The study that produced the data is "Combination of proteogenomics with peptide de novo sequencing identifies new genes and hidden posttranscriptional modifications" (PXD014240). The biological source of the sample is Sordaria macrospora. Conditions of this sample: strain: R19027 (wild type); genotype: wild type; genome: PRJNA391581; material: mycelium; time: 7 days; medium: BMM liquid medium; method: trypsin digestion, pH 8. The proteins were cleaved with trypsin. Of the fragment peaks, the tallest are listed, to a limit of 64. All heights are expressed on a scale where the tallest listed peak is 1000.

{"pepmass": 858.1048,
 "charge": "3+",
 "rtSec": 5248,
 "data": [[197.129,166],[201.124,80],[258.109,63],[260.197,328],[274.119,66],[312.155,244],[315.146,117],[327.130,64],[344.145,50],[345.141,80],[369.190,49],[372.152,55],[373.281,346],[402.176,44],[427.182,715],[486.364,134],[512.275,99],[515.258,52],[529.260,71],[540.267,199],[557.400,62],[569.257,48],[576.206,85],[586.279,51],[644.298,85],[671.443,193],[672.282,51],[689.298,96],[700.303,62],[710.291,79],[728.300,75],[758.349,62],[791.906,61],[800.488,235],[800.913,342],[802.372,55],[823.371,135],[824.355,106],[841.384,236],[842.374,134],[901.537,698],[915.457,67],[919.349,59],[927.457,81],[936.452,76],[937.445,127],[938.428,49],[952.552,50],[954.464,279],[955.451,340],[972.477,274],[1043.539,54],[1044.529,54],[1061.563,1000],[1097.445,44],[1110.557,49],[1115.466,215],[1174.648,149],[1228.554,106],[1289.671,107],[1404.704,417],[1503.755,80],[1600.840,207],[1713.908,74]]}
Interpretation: LSWQENTLPVDDLC[+57.0215]TENAIILK, 0.99
Modifications: carbamidomethylation on C14; Molecular formula: C113H182N28O38S; Mass error: +1.4 ppm; Explained intensity: 80%; Bond coverage: 18 of 21; Organism: Sordaria macrospora; Neutral mass: 2571.293 Da; Stretches of unproven order: L1-S2, W3-Q4, L21-K22
Peak assignments:
y9: 1061.563
int(PVDD): 427.182
y8: 901.537
y12: 1404.704
y3: 373.281
y14++: 800.913
b8-NH3: 955.451
y2: 260.197
b8-H2O: 954.464
b8: 972.477
int(PVD): 312.155
b7-H2O: 841.384
y7: 800.488
y14: 1600.840
int(PVDDL): 540.267
y6: 671.443
int(PV): 197.129
y10: 1174.648
b7-NH3: 842.374
y4: 486.364
int(WQ): 315.146
y11: 1289.671
b5: 644.298
y13: 1503.755
int(ENT): 345.141
b2: 201.124
y15: 1713.908
int(SW): 274.119
int(ENT-H2O): 327.130
int(QE): 258.109
b6: 758.349
y5: 557.400
y14-H2O++: 791.906
int(QEN): 372.152
y9-NH3: 1044.529
b4: 515.258
int(DDL): 344.145
b3-H2O: 369.190
int(SWQ): 402.176